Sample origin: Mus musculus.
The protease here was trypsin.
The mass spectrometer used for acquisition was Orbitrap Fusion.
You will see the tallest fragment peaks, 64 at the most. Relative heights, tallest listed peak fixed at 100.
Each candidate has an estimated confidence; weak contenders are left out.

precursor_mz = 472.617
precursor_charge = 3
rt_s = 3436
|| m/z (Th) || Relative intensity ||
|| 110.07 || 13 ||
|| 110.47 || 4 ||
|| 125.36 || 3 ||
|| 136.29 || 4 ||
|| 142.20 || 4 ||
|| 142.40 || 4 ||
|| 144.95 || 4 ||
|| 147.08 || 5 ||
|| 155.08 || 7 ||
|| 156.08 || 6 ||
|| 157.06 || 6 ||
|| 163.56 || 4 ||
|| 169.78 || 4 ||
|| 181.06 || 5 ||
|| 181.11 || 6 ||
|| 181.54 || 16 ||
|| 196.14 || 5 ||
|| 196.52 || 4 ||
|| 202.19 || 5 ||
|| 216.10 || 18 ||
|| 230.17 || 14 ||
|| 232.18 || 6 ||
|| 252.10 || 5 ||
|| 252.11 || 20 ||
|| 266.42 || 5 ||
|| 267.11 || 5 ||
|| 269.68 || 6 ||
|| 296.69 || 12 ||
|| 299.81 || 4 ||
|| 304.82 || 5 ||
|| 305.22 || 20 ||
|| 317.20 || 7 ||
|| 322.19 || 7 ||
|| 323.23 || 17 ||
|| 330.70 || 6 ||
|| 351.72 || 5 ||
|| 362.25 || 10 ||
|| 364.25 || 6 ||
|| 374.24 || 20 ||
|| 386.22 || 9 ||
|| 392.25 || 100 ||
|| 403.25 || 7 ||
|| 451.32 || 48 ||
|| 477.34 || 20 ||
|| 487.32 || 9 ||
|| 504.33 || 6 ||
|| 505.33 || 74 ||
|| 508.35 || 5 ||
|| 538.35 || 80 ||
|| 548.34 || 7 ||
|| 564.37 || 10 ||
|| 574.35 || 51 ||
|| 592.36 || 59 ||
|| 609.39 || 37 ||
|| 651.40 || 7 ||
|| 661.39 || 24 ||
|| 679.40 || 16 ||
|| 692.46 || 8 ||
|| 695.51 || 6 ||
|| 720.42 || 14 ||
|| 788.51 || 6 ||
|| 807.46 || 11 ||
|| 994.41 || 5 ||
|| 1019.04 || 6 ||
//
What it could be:
- (tmtpro)-SLSSQASK(tmtpro) (confidence 99%)
PTMs: a TMTpro tag on the N-terminus and a TMTpro tag on K8; Chemical formula: C48[13C]14H108N12[15N]4O20; Theoretical neutral mass: 1414.8277 Da; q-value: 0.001; Protein's organism: Mus musculus; Precursor neutral mass: 1414.829 Da
Assigned peaks:
- internal SQ, 216.10
- y2++, 269.68
- y3-NH3++, 296.69
- whole tag, 305.22
- a1, 364.25
- b1, 392.25
- y1, 451.32
- a2, 477.34
- b2-H2O, 487.32
- b2, 505.33
- y2, 538.35
- a3, 564.37
- b3-H2O, 574.35
- b3, 592.36
- y3, 609.39
- a4, 651.40
- b4-H2O, 661.39
- b4, 679.40
- y4-NH3, 720.42
- b5, 807.46